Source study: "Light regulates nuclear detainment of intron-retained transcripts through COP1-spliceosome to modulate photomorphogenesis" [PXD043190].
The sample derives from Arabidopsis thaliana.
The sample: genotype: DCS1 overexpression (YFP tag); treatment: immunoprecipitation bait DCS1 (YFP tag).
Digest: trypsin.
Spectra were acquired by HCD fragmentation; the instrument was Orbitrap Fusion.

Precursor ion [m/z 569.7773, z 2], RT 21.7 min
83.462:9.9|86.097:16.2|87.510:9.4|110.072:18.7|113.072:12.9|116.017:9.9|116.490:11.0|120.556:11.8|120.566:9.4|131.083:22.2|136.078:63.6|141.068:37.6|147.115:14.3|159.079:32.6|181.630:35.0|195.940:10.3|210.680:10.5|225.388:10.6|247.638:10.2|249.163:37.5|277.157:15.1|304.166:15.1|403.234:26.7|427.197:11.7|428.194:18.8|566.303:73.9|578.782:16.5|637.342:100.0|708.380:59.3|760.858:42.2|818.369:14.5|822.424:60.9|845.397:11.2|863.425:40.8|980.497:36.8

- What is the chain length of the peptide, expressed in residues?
  Number of residues: 11.

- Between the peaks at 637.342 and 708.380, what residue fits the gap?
  Here the gap is 71.038, a match for alanine (A) with its residue mass of 71.037.

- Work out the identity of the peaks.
  637.342 (y5) | 566.303 (y4) | 136.078 (Imm-Y) | 822.424 (y7) | 708.380 (y6) | 141.068 (b2-H2O) | 980.497 (y9) | 159.079 (b2) | 403.234 (y3) | 131.083 (a2) | 304.166 (y2)

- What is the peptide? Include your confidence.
  GTGTNAAYVER (prob. 0.99)

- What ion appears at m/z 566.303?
  The peak at m/z 566.303 is y4: the last 4 residues (YVER), charge 1+.